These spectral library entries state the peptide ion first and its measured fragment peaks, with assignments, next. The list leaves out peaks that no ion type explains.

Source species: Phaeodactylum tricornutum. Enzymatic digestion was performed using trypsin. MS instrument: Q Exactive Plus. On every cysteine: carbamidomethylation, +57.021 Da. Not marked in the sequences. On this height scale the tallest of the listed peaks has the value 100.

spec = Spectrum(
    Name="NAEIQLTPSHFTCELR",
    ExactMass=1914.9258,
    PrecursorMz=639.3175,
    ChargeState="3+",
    peaks=[(158.092, 64, "a2"), (169.060, 25, "b2-NH3"), (175.118, 35, "y1"), (185.092, 6, "internal PS"), (186.087, 74, "b2"), (187.143, 11, "internal LT-CO"), (197.128, 24, "internal LT-H2O"), (201.086, 8, "internal AE"), (214.154, 12, "internal IQ-CO"), (215.138, 27, "internal LT"), (242.149, 42, "internal IQ"), (286.139, 10, "internal TPS"), (288.201, 32, "y2"), (298.102, 15, "b3-NH3"), (315.128, 53, "b3"), (325.186, 11, "internal QLT-H2O"), (343.196, 11, "internal QLT"), (353.180, 16, "internal EIQ-H2O"), (355.232, 6, "internal IQL"), (371.191, 14, "internal EIQ"), (481.727, 27, "y7²⁺"), (525.243, 14, "y8²⁺"), (573.770, 51, "y9²⁺"), (577.271, 7, "y4"), (624.293, 24, "y10²⁺"), (678.320, 27, "y5"), (735.860, 7, "y12-H2O²⁺"), (736.352, 28, "y12-NH3²⁺"), (825.388, 44, "y6"), (962.449, 17, "y7"), (1049.480, 15, "y8"), (1129.514, 6, "y9-NH3"), (1146.533, 100, "y9"), (1247.583, 22, "y10"), (1360.663, 14, "y11")]
)
Estimated confidence: 99%